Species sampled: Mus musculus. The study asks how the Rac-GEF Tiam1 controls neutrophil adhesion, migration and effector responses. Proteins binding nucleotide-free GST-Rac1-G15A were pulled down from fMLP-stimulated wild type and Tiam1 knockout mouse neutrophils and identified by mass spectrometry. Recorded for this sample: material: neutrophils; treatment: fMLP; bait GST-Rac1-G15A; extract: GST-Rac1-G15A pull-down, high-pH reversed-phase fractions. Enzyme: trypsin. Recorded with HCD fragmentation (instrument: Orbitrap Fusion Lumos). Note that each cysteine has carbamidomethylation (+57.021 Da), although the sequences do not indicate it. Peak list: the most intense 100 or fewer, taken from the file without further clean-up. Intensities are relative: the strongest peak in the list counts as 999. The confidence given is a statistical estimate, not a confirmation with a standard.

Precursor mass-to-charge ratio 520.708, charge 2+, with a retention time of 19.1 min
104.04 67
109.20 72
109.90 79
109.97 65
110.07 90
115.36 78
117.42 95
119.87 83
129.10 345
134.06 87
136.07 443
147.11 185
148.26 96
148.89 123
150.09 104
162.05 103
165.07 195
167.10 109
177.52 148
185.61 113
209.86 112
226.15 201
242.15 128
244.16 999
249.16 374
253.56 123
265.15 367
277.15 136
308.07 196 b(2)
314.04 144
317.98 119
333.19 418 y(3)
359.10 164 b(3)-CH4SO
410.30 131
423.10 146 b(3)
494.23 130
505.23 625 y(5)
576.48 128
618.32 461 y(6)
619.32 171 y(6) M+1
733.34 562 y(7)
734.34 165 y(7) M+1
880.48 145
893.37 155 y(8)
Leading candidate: M(+15.99)CDIGDASR
Certainty: near certain, 99%
Modifications: oxidation on M1
Precursor neutral mass: 1039.401 Da
Stretches of unproven order: G5-D6, A7-R9